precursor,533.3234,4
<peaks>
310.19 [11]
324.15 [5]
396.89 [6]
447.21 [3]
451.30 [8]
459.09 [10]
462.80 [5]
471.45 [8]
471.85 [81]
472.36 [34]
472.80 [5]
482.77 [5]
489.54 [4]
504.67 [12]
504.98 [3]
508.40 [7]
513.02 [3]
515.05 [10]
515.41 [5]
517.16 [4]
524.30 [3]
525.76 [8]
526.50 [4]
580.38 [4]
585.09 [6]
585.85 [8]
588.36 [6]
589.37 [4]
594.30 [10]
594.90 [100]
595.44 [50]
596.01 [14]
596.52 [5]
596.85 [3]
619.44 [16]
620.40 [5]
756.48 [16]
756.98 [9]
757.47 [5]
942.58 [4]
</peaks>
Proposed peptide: [TMTpro]-GPEPAK[TMTpro]PPEPAK[TMTpro]
Match confidence: 0.99
Error: -1.0 ppm; Intensity explained: 55%; Bonds covered: 5 of 11; Precursor neutral mass: 2129.264 Da; Order taken from the database: G1-E3, P4-A5, P7-E9, P10-A11
What each peak is:
<peaks>
310.19 [11] = y(3)^2
324.15 [5] = n/a
396.89 [6] = n/a
447.21 [3] = n/a
451.30 [8] = y(1)
459.09 [10] = y(7)^3
462.80 [5] = y(6)-H2O^2
471.45 [8] = n/a
471.85 [81] = y(6)^2
472.36 [34] = n/a
472.80 [5] = n/a
482.77 [5] = n/a
489.54 [4] = n/a
504.67 [12] = n/a
504.98 [3] = n/a
508.40 [7] = n/a
513.02 [3] = n/a
515.05 [10] = y(9)^3
515.41 [5] = n/a
517.16 [4] = n/a
524.30 [3] = n/a
525.76 [8] = n/a
526.50 [4] = n/a
580.38 [4] = n/a
585.09 [6] = n/a
585.85 [8] = b(6)-H2O^2
588.36 [6] = b(3)
589.37 [4] = n/a
594.30 [10] = n/a
594.90 [100] = b(6)^2
595.44 [50] = n/a
596.01 [14] = n/a
596.52 [5] = n/a
596.85 [3] = n/a
619.44 [16] = y(3)
620.40 [5] = y(3) isotope
756.48 [16] = b(5) or b(9)^2
756.98 [9] = n/a
757.47 [5] = n/a
942.58 [4] = y(6)
</peaks>

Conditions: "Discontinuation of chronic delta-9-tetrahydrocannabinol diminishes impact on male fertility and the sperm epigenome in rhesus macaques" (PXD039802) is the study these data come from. Sample species: Macaca mulatta. Experimental condition: run type: fraction series; material: seminal fluid; mixed conditions: pre-THC, moderate THC, heavy THC and post-discontinuation samples plus pooled reference. The digesting enzyme was trypsin. Data were collected on Orbitrap Fusion. Low-resolution MS/MS; allow 0.5 m/z on fragment masses.